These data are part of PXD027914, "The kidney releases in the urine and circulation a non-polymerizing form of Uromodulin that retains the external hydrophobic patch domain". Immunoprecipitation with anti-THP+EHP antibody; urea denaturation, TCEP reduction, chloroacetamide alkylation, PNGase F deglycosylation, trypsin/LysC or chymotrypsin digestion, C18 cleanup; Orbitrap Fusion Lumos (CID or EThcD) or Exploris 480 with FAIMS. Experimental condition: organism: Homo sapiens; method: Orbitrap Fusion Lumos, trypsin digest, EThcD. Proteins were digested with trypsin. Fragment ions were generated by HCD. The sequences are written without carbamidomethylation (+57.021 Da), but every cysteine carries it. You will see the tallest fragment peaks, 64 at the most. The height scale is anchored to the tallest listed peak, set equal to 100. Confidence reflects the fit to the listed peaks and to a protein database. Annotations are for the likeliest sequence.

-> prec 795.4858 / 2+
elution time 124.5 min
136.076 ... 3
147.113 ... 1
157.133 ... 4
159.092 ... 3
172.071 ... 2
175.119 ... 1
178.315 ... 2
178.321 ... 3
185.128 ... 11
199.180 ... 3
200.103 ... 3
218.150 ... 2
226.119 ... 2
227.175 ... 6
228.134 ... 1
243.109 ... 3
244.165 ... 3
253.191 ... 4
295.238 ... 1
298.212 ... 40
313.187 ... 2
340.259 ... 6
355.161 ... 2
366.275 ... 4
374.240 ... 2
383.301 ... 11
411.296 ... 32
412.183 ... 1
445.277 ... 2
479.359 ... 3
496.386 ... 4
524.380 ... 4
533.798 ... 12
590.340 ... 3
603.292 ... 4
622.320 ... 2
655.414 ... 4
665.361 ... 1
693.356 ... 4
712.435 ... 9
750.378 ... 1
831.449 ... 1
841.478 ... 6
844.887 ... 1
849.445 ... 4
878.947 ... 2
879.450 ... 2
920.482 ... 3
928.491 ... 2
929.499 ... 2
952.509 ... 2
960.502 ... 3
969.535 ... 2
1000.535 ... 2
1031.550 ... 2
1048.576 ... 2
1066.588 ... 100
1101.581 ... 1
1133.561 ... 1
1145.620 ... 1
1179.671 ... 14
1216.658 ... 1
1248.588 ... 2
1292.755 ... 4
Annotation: 147.113 y1 +K | 374.240 y4 +AVG | 445.277 y5 +A | 655.414 y7 +PL | 712.435 y8 +G | 841.478 y9 +E | 969.535 y10 +Q | 1066.588 y11 +P | 533.798 y11++ | 1179.671 y12 +L | 590.340 y12++ | 1292.755 y13 +L | 185.128 b2 +IA | 298.212 b3 +L | 411.296 b4 +L | 524.380 b5 +L | 952.509 y10-NH3 | 1048.576 y11-H2O | 157.133 a2 | 383.301 a4 | 496.386 a5 | 199.180 LL-CO internal | 226.119 PQ internal | 227.175 LL internal | 228.134 AVG internal | 340.259 LLL internal | 355.161 PQE internal | 412.183 PQEG internal | 622.320 PQEGPL internal
Sequence: IALLLPQEGPLAAVGK
ID confidence: 99%
Modifications: none
Chemical formula: C74H128N18O20
Precursor mass error: +1.1 ppm
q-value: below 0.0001
Observed mass: 1588.957 Da
Residues whose order the peaks leave open: I1-A2, P10-L11, A13-G15